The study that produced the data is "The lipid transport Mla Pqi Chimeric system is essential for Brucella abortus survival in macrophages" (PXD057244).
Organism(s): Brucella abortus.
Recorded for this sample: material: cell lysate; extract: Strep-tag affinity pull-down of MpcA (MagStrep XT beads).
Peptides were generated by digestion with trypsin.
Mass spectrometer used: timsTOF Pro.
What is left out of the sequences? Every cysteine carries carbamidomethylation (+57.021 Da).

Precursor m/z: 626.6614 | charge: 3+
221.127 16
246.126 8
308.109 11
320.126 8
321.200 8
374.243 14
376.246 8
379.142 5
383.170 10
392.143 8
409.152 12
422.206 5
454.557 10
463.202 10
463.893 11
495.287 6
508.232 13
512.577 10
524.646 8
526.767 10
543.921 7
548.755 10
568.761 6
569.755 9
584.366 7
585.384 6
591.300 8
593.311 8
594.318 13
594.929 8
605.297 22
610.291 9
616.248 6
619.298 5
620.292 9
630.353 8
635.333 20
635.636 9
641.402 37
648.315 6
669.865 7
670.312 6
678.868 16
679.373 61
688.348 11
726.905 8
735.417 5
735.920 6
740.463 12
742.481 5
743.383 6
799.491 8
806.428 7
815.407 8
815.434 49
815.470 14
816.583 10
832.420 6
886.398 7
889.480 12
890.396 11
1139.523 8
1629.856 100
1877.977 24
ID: TFCIPHGGGGPGVGPIGVAK
Estimated probability: 90%
Chemical formula: C84H132N24O23S
Cleavages seen: 8 of 19
Protein: Glycine dehydrogenase (decarboxylating) (gcvP, P62920)
Location: 686-705
Observed mass: 1876.962 Da
Residues whose order the peaks leave open: T1-F2, H6-G12, P15-I16, G17-K20
Assignments: 221.127 -> a2 | 321.200 -> y7(2+) | 374.243 -> y4 | 409.152 -> b3 | 463.202 -> internal PHGGGG | 508.232 -> internal CIPH | 569.755 -> b12(2+) | 584.366 -> y6 | 591.300 -> a5 | 610.291 -> b13-H2O(2+) | 619.298 -> b5 | 630.353 -> y15(2+) | 641.402 -> y7 | 678.868 -> y16(2+) | 726.905 -> y17-NH3(2+) | 735.417 -> y17(2+) | 735.920 -> y17(2+) 13C | 740.463 -> y8 | 815.434 -> y18(2+) | 1629.856 -> y18 | 1877.977 -> parent